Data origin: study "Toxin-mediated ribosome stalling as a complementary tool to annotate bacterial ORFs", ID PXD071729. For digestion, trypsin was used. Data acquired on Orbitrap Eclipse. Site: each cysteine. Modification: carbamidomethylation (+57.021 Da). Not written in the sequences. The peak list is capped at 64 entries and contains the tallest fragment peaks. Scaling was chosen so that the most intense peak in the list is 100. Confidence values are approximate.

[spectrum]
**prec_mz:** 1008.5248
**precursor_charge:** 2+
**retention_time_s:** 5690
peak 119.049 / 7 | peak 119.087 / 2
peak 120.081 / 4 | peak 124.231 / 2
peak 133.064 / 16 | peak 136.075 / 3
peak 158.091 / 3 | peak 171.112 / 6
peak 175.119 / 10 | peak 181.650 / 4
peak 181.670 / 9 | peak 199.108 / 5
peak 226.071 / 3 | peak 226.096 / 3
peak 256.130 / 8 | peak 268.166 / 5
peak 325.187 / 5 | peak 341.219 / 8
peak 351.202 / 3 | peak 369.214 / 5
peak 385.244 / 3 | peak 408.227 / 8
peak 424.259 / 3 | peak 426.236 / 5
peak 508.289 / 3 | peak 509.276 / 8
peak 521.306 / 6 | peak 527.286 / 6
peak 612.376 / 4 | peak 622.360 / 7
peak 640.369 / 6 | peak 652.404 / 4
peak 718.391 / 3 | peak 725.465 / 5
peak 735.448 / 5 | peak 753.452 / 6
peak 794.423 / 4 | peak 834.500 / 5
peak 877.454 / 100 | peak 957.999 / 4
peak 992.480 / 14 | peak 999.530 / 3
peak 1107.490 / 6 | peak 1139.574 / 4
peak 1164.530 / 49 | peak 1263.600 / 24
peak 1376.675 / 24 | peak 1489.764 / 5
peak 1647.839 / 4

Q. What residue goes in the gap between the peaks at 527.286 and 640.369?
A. For a gap of 113.083, the match is leucine or isoleucine (L/I), with residue mass 113.084.

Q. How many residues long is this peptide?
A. Number of residues: 20.

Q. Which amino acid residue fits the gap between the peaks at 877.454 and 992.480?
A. Here the gap is 115.026, a match for aspartate (D) with its residue mass of 115.027.

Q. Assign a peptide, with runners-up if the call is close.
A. TPGLGTILVGDDPGSQAYVR
Probability: 0.99
Close rivals: none

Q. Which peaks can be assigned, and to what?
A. 175.12 -> y(1), 508.29 -> y(4), 877.45 -> y(8), 992.48 -> y(9), 1164.53 -> y(11), 1263.60 -> y(12), 1376.68 -> y(13), 1489.76 -> y(14), 1647.84 -> y(16), 958.00 -> y(19)++, 199.11 -> b(2), 256.13 -> b(3), 369.21 -> b(4), 426.24 -> b(5), 527.29 -> b(6), 640.37 -> b(7), 753.45 -> b(8), 158.09 -> y(1)-NH3, 351.20 -> b(4)-H2O, 408.23 -> b(5)-H2O, 509.28 -> b(6)-H2O, 622.36 -> b(7)-H2O, 735.45 -> b(8)-H2O, 171.11 -> a(2), 341.22 -> a(4), 612.38 -> a(7), 268.17 -> internal-PGL, 325.19 -> internal-PGLG, 385.24 -> internal-LGTI, 136.08 -> Imm-Y

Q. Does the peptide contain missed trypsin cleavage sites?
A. Missed sites: 0.